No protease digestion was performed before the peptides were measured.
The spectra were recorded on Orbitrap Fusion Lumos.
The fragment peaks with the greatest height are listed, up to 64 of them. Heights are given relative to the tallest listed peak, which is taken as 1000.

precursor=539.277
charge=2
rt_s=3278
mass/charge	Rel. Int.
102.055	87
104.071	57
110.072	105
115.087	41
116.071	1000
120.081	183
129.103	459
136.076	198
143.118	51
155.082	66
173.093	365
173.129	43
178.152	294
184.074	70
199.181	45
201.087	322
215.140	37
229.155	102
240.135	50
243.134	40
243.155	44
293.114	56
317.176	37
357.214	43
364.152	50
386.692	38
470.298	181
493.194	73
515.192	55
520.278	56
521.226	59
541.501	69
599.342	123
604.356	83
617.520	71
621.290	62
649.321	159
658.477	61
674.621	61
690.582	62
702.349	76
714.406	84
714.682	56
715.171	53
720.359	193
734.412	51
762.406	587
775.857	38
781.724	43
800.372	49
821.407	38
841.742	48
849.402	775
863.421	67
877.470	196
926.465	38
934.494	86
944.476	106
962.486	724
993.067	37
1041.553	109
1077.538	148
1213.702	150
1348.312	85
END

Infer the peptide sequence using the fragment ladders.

From precursor m/z 539.277 and charge 2+, the neutral mass comes to 1076.539 Da.

From the C-terminus, the y series, with water plus one proton (19.018) as its origin:
y1 116.071: +97.053 = P
y2 229.155: +113.084 = L/I
y 714.406: +485.251 = a stretch that the mass alone does not identify
y 877.470: +163.064 = Y
Last y -> MH+ (whole peptide): 200.08 = tentatively A + E, or C + P, order unknown

b ladder from the N-terminus, baseline proton = 1.007:
b2 201.087: +200.080 = tentatively A + E, or C + P, order unknown
b3 364.152: +163.065 = Y
b4 493.194: +129.042 = E
b5 621.290: +128.096 = K
b6 720.359: +99.069 = V
b7 849.402: +129.043 = E
b8 962.486: +113.084 = L/I
Whole peptide (MH+, less water) minus the last b ion: 97.05 = P

Combined: <200.080>YEKVELP. These steps give only the mass of each gap. Mass does not tell L from I, so L stands for either.

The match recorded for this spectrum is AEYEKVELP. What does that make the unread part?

- AE: calculated 200.080, observed 200.080
Peptide mass: 1076.539 Da (calculated).

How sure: 0.99
Interpreted peaks: 102.06 = imm(E) | 116.07 = y1 | 136.08 = imm(Y) | 173.09 = a2 | 201.09 = b2 | 215.14 = int(EL-CO) | 229.16 = y2 | 243.13 = int(EL) | 293.11 = int(EY) | 357.21 = int(EKV) | 364.15 = b3 | 470.30 = int(KVEL) | 493.19 = b4 | 520.28 = int(YEKV) | 621.29 = b5 | 702.35 = b6-H2O | 714.41 = y6 | 720.36 = b6 | 821.41 = a7 | 849.40 = b7 | 877.47 = y7 | 934.49 = a8 | 944.48 = b8-H2O | 962.49 = b8